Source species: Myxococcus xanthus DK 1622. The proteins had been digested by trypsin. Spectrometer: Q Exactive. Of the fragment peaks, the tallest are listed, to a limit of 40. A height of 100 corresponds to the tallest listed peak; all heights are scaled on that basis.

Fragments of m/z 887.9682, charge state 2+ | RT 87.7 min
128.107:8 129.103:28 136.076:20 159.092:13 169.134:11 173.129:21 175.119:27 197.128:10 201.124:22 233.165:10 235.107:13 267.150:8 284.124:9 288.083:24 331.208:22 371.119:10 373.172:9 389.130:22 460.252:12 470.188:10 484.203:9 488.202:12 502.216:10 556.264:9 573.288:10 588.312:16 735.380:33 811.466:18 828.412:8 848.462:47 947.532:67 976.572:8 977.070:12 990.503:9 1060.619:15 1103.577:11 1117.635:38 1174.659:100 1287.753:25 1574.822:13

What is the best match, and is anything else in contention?
VTN(+0.98)GDLGGIVLFQEGVR
Reliability: very strong

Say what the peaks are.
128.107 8 unassigned
129.103 28 unassigned
136.076 20 unassigned
159.092 13 unassigned
169.134 11 unassigned
173.129 21 a2
175.119 27 y1
197.128 10 unassigned
201.124 22 b2
233.165 10 unassigned
235.107 13 unassigned
267.150 8 unassigned
284.124 9 unassigned
288.083 24 internal N(+0.98)GD
331.208 22 y3
371.119 10 unassigned
373.172 9 b4
389.130 22 internal TN(+0.98)GD
460.252 12 y4
470.188 10 b5-H2O
484.203 9 unassigned
488.202 12 b5
502.216 10 unassigned
556.264 9 unassigned
573.288 10 unassigned
588.312 16 y5
735.380 33 y6
811.466 18 unassigned
828.412 8 b9
848.462 47 y7
947.532 67 y8
976.572 8 unassigned
977.070 12 unassigned
990.503 9 unassigned
1060.619 15 y9
1103.577 11 unassigned
1117.635 38 y10
1174.659 100 y11
1287.753 25 y12
1574.822 13 y15

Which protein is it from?
Lipoprotein (MXAN_5297, Q1D1M5), residues 234 to 250.

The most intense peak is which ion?
m/z 1174.659 is due to y11, that is, the last 11 residues (GGIVLFQEGVR), charge 1+.

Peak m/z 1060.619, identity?
m/z 1060.619 is y9: the last 9 residues (IVLFQEGVR), charge 1+.